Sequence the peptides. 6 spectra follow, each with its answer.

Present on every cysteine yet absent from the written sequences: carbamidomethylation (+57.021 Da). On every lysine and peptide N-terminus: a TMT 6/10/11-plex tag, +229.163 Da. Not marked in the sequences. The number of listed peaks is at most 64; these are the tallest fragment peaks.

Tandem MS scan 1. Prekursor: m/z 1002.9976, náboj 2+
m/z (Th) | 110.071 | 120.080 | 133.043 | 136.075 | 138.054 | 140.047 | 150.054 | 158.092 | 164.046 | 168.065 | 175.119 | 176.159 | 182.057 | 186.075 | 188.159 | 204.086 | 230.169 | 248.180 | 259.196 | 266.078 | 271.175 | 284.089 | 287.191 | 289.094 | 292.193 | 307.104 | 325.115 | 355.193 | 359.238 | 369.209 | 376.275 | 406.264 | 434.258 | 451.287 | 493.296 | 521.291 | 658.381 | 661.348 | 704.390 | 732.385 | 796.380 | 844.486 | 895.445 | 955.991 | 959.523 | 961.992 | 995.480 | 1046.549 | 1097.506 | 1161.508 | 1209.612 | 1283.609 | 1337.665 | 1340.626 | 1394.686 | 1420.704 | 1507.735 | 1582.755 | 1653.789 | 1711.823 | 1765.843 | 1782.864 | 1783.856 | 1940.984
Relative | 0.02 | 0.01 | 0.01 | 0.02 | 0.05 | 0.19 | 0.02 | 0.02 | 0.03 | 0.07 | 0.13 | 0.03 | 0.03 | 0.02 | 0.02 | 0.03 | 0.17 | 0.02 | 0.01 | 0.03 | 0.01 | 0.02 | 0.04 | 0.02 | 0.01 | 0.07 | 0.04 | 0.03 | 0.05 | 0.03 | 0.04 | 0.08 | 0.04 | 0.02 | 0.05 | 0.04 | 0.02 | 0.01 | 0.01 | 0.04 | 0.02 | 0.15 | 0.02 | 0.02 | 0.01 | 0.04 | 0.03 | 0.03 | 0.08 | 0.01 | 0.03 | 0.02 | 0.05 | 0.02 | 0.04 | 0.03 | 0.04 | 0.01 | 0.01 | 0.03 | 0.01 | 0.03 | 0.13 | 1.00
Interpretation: GFSM(+15.99)GAYSDSVGLEAIR [99%]
Modifications: oxidation on M4 | Error: -0.9 ppm | From protein: alanine transaminase (NEMVEDRAFT_v1g236165, A7T0S1) | Species: Nematostella vectensis
Peak assignments:
120.08: immonium F
136.08: immonium Y
158.09: y1-NH3
175.12: y1
230.17: intact tag
259.20: a1
271.18: y2-NH3
287.19: b1
359.24: y3
406.26: a2
434.26: b2
493.30: a3
521.29: b3
658.38: y6
661.35: b5-CH4SO
732.39: b6-CH4SO
796.38: b6
844.49: y8
895.45: b7-CH4SO
959.52: y9
1046.55: y10
1097.51: b9-CH4SO
1161.51: b9
1209.61: y11
1283.61: b11-CH4SO
1337.67: y13
1340.63: b12-CH4SO
1420.70: y14-CH4SO
1507.74: y15-CH4SO
1582.76: b14-CH4SO
1653.79: b15-CH4SO

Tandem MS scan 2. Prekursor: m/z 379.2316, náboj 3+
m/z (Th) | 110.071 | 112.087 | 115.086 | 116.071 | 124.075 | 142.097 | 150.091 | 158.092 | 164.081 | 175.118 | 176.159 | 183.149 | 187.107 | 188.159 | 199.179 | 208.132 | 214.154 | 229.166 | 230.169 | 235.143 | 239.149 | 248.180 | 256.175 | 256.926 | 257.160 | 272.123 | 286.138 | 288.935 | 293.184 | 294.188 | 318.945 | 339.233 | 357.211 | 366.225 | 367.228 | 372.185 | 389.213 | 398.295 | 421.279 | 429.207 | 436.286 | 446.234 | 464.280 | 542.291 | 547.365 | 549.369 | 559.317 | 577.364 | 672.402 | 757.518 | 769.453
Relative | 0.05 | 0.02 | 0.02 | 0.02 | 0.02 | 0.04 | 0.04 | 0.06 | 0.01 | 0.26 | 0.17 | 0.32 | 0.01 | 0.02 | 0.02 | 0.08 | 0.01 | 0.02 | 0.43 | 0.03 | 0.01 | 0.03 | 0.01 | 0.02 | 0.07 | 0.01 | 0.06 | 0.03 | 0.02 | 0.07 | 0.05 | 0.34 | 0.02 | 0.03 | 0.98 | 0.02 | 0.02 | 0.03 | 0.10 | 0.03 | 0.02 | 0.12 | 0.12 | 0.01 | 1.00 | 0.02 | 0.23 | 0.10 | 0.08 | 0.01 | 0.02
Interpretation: HPLIGDVR [99%]
Modifications: only the fixed ones | Error: +1.5 ppm | From protein: Uncharacterized protein (NEMVEDRAFT_v1g185918, A7S5I9) | Species: Nematostella vectensis
Peak assignments:
110.07: immonium H
112.09: immonium R-NH3
158.09: y1-NH3
175.12: y1
230.17: intact tag
256.18: y2-H2O
257.16: y2-NH3
272.12: internal GDV
286.14: internal IGD
339.23: a1
367.23: b1
372.19: y3-NH3
389.21: y3
429.21: y4-NH3
436.29: a2
446.23: y4
464.28: b2
542.29: y5-NH3
549.37: a3
559.32: y5
577.36: b3
672.40: y6
769.45: y7

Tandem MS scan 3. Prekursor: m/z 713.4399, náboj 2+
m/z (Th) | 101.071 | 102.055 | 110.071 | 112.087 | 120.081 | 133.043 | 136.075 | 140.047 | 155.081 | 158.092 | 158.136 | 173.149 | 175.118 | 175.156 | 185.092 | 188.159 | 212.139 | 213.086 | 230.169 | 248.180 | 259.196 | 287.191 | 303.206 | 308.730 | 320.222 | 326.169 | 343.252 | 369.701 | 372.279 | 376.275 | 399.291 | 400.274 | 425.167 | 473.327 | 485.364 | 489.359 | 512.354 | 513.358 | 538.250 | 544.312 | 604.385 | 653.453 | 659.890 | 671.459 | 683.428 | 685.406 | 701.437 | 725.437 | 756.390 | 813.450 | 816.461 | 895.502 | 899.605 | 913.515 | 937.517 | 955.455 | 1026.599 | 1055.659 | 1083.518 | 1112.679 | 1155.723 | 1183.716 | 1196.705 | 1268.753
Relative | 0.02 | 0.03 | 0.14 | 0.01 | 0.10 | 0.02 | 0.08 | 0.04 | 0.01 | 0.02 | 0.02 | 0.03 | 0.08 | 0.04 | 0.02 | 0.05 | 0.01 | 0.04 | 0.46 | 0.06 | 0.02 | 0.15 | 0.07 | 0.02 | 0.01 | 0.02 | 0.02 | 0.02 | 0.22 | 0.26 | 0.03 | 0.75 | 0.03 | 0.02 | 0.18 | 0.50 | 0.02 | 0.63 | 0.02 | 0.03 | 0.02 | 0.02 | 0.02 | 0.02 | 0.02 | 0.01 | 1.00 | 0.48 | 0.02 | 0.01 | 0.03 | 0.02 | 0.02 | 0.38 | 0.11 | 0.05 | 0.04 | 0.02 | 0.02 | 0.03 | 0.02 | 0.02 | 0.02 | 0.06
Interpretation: GLIPDPDLK [99%]
Modifications: only the fixed ones | Error: +0.6 ppm | From protein: alpha-L-fucosidase (NEMVEDRAFT_v1g203311, A7RWS4) | Species: Nematostella vectensis
Peak assignments:
185.09: internal PD-CO
213.09: internal PD
230.17: intact tag
259.20: a1
287.19: b1
326.17: internal IPD
372.28: a2
376.28: y1
400.27: b2
425.17: internal PDPD
485.36: a3
489.36: y2
513.36: b3
538.25: internal PDPDL
604.39: y3
683.43: y4-H2O
701.44: y4
725.44: b5
816.46: y5
895.50: y6-H2O
913.52: y6
937.52: b7
1026.60: y7

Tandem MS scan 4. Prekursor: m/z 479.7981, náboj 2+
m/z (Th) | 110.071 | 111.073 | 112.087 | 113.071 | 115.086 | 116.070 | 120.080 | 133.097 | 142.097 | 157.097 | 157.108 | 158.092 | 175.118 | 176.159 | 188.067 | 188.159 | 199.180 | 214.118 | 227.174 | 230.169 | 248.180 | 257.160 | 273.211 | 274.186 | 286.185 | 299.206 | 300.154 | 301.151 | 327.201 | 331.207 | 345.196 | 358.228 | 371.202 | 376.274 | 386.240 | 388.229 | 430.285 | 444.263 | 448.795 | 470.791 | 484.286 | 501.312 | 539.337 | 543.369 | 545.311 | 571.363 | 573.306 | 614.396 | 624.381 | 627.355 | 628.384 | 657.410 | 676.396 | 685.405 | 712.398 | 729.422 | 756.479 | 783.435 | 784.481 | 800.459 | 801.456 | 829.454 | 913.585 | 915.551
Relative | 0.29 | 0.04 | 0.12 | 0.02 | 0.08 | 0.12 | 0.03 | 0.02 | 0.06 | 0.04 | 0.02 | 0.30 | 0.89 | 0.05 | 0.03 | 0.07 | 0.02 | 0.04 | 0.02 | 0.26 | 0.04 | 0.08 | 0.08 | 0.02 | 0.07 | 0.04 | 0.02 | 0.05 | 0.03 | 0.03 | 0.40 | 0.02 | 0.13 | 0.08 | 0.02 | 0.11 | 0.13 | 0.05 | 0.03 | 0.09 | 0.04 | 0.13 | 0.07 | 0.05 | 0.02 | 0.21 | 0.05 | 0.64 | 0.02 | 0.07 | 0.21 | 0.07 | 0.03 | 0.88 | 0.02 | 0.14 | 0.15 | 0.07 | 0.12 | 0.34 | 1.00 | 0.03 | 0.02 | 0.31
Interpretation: DILGGVR [99%]
Modifications: only the fixed ones | Error: +0.7 ppm | From protein: GMP reductase (NEMVEDRAFT_v1g111108, A7SAK8) | Species: Nematostella vectensis
Peak assignments:
112.09: immonium R-NH3
157.10: internal GV
157.11: y1-H2O
158.09: y1-NH3
175.12: y1
199.18: internal IL-CO
214.12: internal GGV
227.17: internal IL
230.17: intact tag
257.16: y2-NH3
274.19: y2
327.20: internal LGGV
331.21: y3
345.20: b1
371.20: y4-NH3
388.23: y4
430.29: a2
470.79: parent-H2O^2+
484.29: y5-NH3
501.31: y5
543.37: a3
571.36: b3
614.40: y6
628.38: b4
657.41: a5
685.41: b5

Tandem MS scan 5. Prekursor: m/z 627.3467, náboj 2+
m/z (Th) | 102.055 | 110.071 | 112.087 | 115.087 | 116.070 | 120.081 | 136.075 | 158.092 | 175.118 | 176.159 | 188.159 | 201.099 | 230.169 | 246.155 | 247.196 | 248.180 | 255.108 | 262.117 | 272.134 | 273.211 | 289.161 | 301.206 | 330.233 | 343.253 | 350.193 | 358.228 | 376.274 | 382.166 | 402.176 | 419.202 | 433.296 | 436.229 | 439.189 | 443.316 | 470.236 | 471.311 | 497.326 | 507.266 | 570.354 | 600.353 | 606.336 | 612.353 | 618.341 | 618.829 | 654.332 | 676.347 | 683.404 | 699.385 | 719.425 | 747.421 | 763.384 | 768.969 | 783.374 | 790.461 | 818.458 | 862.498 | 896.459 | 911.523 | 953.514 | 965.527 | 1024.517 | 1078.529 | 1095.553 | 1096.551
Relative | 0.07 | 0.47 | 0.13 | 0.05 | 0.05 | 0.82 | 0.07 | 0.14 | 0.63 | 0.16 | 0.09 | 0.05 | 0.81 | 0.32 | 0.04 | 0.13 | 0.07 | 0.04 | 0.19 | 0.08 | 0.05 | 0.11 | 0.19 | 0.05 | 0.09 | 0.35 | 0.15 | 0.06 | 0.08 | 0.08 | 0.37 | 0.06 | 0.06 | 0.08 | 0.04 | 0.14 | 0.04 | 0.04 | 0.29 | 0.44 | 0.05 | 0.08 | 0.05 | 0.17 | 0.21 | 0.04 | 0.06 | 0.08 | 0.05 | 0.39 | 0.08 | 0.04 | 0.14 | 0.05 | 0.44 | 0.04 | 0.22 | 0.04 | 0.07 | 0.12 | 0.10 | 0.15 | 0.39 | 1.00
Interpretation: QLEFAFNR [99%]
Modifications: only the fixed ones | Error: +1.7 ppm | From protein: Peptidase M3A/M3B catalytic domain-containing protein (NEMVEDRAFT_v1g178888, A7RJZ8) | Species: Nematostella vectensis
Peak assignments:
102.06: immonium E
112.09: immonium R-NH3
120.08: immonium F
158.09: y1-NH3
175.12: y1
230.17: intact tag
262.12: internal FN
272.13: y2-NH3
289.16: y2
330.23: a1
358.23: b1
419.20: y3-NH3
436.23: y3
443.32: a2
471.31: b2
507.27: y4
600.35: b3
618.34: parent-H2O^2+
618.83: parent-NH3^2+
654.33: y5
719.43: a4
747.42: b4
783.37: y6
790.46: a5
818.46: b5
896.46: y7
965.53: b6

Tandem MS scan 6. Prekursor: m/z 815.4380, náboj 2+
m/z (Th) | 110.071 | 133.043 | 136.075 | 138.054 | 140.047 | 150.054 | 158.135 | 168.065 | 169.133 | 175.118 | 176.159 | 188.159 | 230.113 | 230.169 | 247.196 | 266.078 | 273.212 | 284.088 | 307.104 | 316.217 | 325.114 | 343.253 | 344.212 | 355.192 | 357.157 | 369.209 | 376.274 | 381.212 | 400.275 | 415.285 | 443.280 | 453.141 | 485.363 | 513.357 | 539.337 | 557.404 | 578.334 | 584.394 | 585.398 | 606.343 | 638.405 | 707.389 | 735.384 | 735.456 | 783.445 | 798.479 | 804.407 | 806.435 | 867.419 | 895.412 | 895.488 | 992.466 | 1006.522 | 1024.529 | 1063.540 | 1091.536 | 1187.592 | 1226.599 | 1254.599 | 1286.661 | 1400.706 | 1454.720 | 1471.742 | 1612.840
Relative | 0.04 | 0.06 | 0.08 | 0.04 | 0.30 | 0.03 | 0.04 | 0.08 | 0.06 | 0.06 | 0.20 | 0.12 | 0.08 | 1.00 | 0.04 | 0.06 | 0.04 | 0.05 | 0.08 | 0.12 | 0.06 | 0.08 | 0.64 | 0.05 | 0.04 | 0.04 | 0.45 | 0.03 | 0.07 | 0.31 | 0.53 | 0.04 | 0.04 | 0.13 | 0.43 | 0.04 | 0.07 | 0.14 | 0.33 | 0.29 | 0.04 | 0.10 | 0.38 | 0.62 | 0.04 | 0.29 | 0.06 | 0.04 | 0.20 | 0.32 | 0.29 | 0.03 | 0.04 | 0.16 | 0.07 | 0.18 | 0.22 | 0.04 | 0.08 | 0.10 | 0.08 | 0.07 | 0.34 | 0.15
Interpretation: NVYECPVYK [99%]
Modifications: only the fixed ones | Error: -1.4 ppm | From protein: AAA+ ATPase domain-containing protein (NEMVEDRAFT_v1g159788, A7RKK0) | Species: Nematostella vectensis
Peak assignments:
133.04: immonium C(cam)
136.08: immonium Y
230.17: intact tag
316.22: a1
344.21: b1
357.16: internal CPV
376.27: y1
415.29: a2
443.28: b2
453.14: internal YEC
539.34: y2
606.34: b3
638.41: y3
707.39: a4
735.38: b4
735.46: y4
806.44: parent-H2O^2+
867.42: a5
895.41: b5
895.49: y5
992.47: b6
1006.52: y6-H2O
1024.53: y6
1063.54: a7
1091.54: b7
1187.59: y7
1226.60: a8
1254.60: b8
1286.66: y8

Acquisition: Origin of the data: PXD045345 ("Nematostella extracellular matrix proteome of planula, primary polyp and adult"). The sample originates from Nematostella vectensis. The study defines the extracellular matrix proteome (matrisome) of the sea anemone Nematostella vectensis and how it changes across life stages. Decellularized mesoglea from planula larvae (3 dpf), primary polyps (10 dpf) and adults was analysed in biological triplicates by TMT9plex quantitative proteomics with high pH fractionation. Protease: trypsin. MS/MS acquired on Q Exactive.